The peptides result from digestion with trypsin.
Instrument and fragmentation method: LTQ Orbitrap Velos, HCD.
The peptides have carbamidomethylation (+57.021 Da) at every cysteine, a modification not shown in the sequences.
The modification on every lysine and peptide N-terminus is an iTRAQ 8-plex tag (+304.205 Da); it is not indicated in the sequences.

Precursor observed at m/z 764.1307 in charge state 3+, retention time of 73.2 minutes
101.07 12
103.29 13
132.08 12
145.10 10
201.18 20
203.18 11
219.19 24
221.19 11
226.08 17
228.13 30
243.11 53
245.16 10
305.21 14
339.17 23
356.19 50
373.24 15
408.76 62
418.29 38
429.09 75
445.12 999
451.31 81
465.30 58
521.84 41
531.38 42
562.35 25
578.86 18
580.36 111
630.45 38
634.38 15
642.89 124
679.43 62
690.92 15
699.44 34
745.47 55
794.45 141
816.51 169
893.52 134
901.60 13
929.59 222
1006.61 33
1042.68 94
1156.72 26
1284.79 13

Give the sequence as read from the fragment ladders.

Converting the precursor at m/z 764.1307 (3+) to neutral mass gives 2289.370 Da.

y series, reading in from the C-terminus, initial value water plus a proton (19.018):
y1 451.31: +432.29 = K(+304.21)
y2 580.36: +129.05 = E
y3 679.43: +99.07 = V
y4 794.45: +115.02 = D
y5 893.52: +99.07 = V
y6 1006.61: +113.09 = L/I
From the final y ion to the full peptide (MH+): 1283.77 = an unassigned stretch

b fragments, read from the N-terminus, starting with one proton (1.007):
b1 418.29: +417.28 = L/I with the terminal +304.21
b2 531.38: +113.09 = L/I
b3 630.45: +99.07 = V
b4 745.47: +115.02 = D
b5 816.51: +71.04 = A
b6 929.59: +113.08 = L/I
b7 1042.68: +113.09 = L/I
b8 1156.72: +114.04 = N
b9 1284.79: +128.07 = Q

LLVDAILNQLVDVEK, calculated mass 2289.377 Da, is the peptide that was matched. Telling L from I takes more than these masses.

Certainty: near certain, 99%
Fragment matches:
| m/z | ion |
|---|---|
| 101.07 | immonium Q |
| 228.13 | LN internal |
| 243.11 | NQ internal |
| 305.21 | cleaved tag |
| 356.19 | LNQ internal |
| 418.29 | b1 |
| 451.31 | y1 |
| 531.38 | b2 |
| 562.35 | y2-H2O |
| 580.36 | y2 |
| 630.45 | b3 |
| 679.43 | y3 |
| 745.47 | b4 |
| 794.45 | y4 |
| 816.51 | b5 |
| 893.52 | y5 |
| 901.60 | a6 |
| 929.59 | b6 |
| 1006.61 | y6 |
| 1042.68 | b7 |
| 1156.72 | b8 |
| 1284.79 | b9 |